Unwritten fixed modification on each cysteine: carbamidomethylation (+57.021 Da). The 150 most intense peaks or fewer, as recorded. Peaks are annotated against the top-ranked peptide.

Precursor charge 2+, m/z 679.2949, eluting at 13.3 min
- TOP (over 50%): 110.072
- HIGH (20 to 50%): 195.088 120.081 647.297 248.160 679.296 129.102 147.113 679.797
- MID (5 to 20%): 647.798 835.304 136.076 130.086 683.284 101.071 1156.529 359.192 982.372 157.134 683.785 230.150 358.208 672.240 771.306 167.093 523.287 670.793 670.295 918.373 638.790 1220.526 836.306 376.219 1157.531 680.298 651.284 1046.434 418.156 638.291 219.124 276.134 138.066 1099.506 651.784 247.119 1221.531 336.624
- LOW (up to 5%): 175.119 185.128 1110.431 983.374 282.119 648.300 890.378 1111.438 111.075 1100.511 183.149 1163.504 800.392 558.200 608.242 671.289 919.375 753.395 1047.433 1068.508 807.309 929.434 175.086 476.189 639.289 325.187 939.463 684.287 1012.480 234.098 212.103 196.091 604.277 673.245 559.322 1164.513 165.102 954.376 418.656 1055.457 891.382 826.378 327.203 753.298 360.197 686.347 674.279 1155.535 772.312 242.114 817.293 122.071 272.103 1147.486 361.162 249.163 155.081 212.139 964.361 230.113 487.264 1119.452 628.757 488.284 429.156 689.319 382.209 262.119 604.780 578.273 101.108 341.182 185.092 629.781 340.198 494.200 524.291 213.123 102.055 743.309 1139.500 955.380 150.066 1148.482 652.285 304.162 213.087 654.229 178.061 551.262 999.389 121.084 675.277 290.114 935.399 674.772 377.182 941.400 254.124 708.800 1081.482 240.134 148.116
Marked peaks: imm(Q) = 101.071 | imm(K) = 101.108 | imm(E) = 102.055 | imm(H) = 110.072 | imm(H) isotope = 111.075 | imm(F) = 120.081 | imm(F) isotope = 121.084 | y1-H2O = 129.102 | y1-NH3 = 130.086 | imm(Y) = 136.076 | y1 = 147.113 | y1 isotope = 148.116 | a2 = 167.093 | b2 = 195.088 | b2 isotope = 196.091 | int(QT-H2O) = 212.103 | int(QT) = 230.113 | y2-H2O = 230.150 | y2 = 248.160 | y2 isotope = 249.163 | a3 = 254.124 | int(FQ) = 276.134 | b3 = 282.119 | b6 2+ = 336.624 | y3-H2O = 358.208 | y3-NH3 = 359.192 | y3-NH3 isotope = 360.197 | y3 = 376.219 | int(FQT) = 377.182 | b7 2+ = 418.156 | b7 2+ isotope = 418.656 | b4 = 429.156 | b5-CH4SO = 494.200 | y4 = 523.287 | y4 isotope = 524.291 | b5 = 558.200 | b6-CH4SO = 608.242 | p-CH4SO 2+ = 647.297 | p-CH4SO 2+ isotope = 647.798 | p-CH4SO 2+ 2nd isotope = 648.300 | b6-H2O = 654.229 | p-H2O 2+ = 670.295 | p-H2O 2+ isotope = 670.793 | b6 = 672.240 | b6 isotope = 673.245 | p 2+ = 679.296 | p 2+ isotope = 679.797 | p 2+ 2nd isotope = 680.298 | y5 = 686.347 | b7-CH4SO = 771.306 | b7-CH4SO isotope = 772.312 | y6 = 800.392 | a7 = 807.309 | b7-H2O = 817.293 | b7 = 835.304 | b7 isotope = 836.306 | b8-CH4SO = 918.373 | b8-CH4SO isotope = 919.375 | y7 = 929.434 | a8 = 954.376 | a8 isotope = 955.380 | b8-H2O = 964.361 | b8 = 982.372 | b8 isotope = 983.374 | y8-CH4SO = 1012.480 | b9-CH4SO = 1046.434 | b9-CH4SO isotope = 1047.433 | y9-CH4SO = 1099.506 | y9-CH4SO isotope = 1100.511 | b9 = 1110.431 | b9 isotope = 1111.438 | b10-CH4SO = 1147.486 | b10-CH4SO isotope = 1148.482 | y10-CH4SO = 1156.529 | y10-CH4SO isotope = 1157.531 | y9 = 1163.504 | y9 isotope = 1164.513 | y10 = 1220.526 | y10 isotope = 1221.531
Hits:
1) HGSM(ox)ENYFQTK (99%)
Mods: oxidation on M4 | Formula: C58H84N16O20S | Backbone bonds with an ion: 10 of 10 | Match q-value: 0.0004 | Stretches of unproven order: none

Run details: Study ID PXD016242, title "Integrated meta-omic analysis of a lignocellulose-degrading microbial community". Protease used: trypsin. Fragmentation was carried out by HCD, with Q Exactive as the instrument.